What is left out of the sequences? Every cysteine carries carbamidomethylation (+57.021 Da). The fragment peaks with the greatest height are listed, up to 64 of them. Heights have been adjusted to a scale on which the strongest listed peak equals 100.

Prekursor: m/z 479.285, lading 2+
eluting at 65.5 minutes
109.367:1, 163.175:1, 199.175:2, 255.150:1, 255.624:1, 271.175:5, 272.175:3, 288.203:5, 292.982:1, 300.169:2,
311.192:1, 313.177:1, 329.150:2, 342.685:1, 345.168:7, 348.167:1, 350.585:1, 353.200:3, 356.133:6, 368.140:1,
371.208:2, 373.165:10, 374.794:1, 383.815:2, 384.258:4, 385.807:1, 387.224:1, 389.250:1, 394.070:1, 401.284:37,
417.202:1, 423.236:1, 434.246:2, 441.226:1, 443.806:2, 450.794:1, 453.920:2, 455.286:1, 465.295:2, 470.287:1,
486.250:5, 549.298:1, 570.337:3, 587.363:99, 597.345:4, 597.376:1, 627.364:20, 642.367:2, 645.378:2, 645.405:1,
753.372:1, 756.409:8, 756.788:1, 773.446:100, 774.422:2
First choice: AIWWIIR, confident, 99%
Modified residues: none | Calculated mass: 956.5596 Da | Protein match: Gastric inhibitory polypeptide receptor (GIPR, P48546) | Protein's organism: Homo sapiens | Measured neutral mass: 956.555 Da
Identified fragments:
773.446	y5
587.363	y4
401.284	y3
373.165	WW internal
756.409	y5-NH3
345.168	WW-CO internal
288.203	y2
486.250	IWW internal
271.175	y2-NH3
384.258	y3-NH3
272.175	IW-CO internal
353.200	b3-H2O
570.337	y4-NH3
300.169	IW internal
371.208	b3
387.224	y5++
470.287	p-H2O++

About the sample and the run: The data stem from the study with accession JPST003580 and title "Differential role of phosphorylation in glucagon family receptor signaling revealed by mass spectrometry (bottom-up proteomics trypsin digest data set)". Organism(s): Homo sapiens. The study asks which C-terminal tail residues of glucagon-family class B1 GPCRs (GCGR, GIPR, GLP-1R) become phosphorylated after agonist stimulation. In this bottom-up dataset, HEK293-derived cells transiently expressing FLAG-tagged GCGR or GIPR were stimulated for 10 min with 1 µM native peptide agonist or DMSO vehicle. In a further GCGR experiment, cells were treated with a biotinylated agonist or antagonist and the receptor was enriched on streptavidin. Receptors were immunoprecipitated or enriched and digested with trypsin for phosphopeptide quantification. Sample details: strain: FreeStyle 293-F; material: cells; treatment: GIP (1-42); dose: 1 µM; time: 10 min. Digestion of the proteins employed trypsin.